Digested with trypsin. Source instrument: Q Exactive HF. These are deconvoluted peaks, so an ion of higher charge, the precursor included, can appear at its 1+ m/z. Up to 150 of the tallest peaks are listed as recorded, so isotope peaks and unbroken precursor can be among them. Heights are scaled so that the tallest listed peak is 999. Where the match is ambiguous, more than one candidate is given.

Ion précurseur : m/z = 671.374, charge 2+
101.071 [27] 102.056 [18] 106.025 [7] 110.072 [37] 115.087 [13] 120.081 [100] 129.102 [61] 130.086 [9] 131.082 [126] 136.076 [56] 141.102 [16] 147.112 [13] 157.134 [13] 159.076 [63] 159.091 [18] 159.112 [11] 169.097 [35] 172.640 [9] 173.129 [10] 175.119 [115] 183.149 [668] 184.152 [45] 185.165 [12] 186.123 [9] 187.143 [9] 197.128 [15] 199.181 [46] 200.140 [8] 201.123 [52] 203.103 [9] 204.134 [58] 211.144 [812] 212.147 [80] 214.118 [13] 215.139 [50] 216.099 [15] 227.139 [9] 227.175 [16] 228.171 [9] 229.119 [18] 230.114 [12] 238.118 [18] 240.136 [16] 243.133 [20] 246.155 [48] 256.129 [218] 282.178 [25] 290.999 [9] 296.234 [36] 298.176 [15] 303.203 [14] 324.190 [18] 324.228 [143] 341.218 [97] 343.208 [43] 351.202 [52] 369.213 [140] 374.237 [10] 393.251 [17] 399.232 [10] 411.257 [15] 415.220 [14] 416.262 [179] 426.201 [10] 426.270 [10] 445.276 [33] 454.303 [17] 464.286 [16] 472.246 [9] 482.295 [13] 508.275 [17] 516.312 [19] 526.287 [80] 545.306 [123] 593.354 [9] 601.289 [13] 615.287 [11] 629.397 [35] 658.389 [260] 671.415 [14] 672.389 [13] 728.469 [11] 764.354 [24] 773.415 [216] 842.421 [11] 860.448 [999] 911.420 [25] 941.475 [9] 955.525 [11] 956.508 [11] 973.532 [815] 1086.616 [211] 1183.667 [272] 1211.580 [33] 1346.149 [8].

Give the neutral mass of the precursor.
It is 1340.733 Da, since (m/z − 1.00728) × 2 gives that value.

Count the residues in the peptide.
Its length is 13 residues.

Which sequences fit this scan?
SAPLISDIEGLAR
Confidence in the match: high
Close rivals: none close

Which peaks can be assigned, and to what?
y(8) 860.448, y(9) 973.532, PL internal 211.144, PL-CO internal 183.149, y(11) 1183.667, y(6) 658.389, b(3) 256.129, y(7) 773.415, y(10) 1086.616, y(4) 416.262, PLI internal 324.228, b(4) 369.213, a(2) 131.082, y(5) 545.306, y(1) 175.119, a(4) 341.218, PLISD internal 526.287, PL internal 13C 212.147, b(2) 159.076, b(4)-H2O 351.202, IS internal 201.123, IE-CO internal 215.139, y(2) 246.155, LI-CO internal 199.181, PL-CO internal 13C 184.152, AP internal 169.097, IE internal 243.133, imm. E 102.056, DI internal 229.119, b(3)-H2O 238.118, a(5) 454.303, b(5)-H2O 464.286, LI internal 227.175, AP-CO internal 141.102, PLIS internal 411.257, b(5) 482.295, y(9)-H2O 955.525, y(9)-NH3 956.508, y(4)-NH3 399.232, IS-CO internal 173.129

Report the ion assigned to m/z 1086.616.
At m/z 1086.616: y(10), corresponding to the last 10 residues (LISDIEGLAR), charge 1+.

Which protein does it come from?
Eukaryotic translation initiation factor 3 subunit F (BJF96_g1488, A0A2J8CRV8), residues 212 to 224.

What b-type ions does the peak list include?
b2, b3, b4 and b5.